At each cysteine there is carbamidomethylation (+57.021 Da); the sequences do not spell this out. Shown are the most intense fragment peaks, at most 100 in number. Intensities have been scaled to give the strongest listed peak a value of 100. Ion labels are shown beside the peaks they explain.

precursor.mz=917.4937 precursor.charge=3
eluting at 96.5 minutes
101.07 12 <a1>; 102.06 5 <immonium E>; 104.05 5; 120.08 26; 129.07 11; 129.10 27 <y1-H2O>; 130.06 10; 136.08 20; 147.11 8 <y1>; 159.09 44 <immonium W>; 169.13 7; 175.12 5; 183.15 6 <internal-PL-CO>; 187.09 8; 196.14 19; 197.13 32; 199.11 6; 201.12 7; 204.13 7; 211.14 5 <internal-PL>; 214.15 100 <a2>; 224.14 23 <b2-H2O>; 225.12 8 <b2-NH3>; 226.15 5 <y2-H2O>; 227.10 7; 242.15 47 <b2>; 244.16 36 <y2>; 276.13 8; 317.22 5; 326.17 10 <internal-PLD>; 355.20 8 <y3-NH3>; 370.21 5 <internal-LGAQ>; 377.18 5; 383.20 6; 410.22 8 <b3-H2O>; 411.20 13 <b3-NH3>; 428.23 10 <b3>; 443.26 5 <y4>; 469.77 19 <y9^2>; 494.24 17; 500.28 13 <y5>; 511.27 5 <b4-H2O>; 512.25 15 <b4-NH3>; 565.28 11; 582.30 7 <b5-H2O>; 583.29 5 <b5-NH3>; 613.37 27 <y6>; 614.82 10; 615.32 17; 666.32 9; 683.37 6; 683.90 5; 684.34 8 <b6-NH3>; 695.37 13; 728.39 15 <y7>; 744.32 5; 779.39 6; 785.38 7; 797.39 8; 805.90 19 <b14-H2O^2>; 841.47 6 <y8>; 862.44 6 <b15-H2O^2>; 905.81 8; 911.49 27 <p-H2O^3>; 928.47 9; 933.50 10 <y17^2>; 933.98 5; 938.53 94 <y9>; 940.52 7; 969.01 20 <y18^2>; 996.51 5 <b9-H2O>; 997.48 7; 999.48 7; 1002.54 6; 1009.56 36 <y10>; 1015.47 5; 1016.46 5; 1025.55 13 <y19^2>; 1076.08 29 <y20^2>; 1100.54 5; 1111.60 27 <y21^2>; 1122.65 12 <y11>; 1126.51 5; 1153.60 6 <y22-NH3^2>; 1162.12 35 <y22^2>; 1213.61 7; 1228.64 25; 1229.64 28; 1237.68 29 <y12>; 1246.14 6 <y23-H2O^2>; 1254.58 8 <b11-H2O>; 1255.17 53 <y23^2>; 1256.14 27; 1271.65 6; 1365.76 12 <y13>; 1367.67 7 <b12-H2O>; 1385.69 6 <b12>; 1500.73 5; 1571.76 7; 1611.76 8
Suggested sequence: QIWTATLAEEELKDLAPLDLGAQPK
Chance of being right: 99%
Alternatives: none
Modified residues: none
Elemental formula: C124H200N30O40
Theoretical neutral mass: 2749.4538 Da
Precursor error: +2.0 ppm
Cleavages seen: 19 of 24
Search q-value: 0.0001
Taxon: Marchantia polymorpha
Measured neutral mass: 2749.459 Da
Residues the ladder does not order: Q1-I2, E9-L12, A22-Q23
Probable co-eluting peptide: GANSVEGVEATMFQVPETLNEEVLGK, 3+, precursor 916.78. Ions: b2 129.07, y2 204.13, y3 317.22, y9 1002.54, b11 1015.47, y11 1228.64

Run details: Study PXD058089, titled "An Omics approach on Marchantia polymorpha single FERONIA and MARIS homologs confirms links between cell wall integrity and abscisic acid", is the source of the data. Sample from Marchantia polymorpha. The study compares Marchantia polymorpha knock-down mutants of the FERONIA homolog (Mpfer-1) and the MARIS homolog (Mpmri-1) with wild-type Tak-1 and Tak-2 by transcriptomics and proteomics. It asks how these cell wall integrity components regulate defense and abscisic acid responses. Sample details: run type: fraction series; material: thallus with rhizoids; pooled conditions: Tak-1, Tak-2, Mpfer-1, Mpmri-1; extract: strong cation exchange fractionation; fraction: SCX fraction 7. Digestion of the proteins employed trypsin. Instrument: Q Exactive Plus; fragmentation: HCD.